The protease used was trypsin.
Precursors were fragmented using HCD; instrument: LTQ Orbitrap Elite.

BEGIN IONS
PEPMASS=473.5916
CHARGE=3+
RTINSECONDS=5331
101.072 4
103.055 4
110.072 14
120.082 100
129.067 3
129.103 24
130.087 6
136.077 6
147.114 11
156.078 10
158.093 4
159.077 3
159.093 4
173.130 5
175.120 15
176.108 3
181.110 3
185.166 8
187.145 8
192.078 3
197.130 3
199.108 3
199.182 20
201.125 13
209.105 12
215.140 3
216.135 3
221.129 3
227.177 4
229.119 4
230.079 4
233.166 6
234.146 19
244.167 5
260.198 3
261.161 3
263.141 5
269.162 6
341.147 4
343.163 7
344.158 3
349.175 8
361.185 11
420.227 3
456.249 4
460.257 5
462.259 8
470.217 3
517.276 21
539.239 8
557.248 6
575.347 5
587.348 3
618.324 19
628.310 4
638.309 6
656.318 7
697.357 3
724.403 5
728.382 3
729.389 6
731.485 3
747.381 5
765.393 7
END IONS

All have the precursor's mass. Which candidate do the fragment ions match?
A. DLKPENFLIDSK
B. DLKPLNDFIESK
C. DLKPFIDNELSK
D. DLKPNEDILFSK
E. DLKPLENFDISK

A; DLKPENFLIDSK. Number of matched b and y ions: 7 for A, 3 for B, 3 for C, 5 for D and 4 for E.

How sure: almost certain, 99%
Peak identities: 120.082 = immonium F; 129.103 = y1-H2O; 130.087 = y1-NH3; 147.114 = y1; 201.125 = a2; 216.135 = y2-H2O; 229.119 = b2; 234.146 = y2; 341.147 = internal PEN; 349.175 = y3; 462.259 = y4; 575.347 = y5; 628.310 = b11-NH3 2+; 697.357 = b6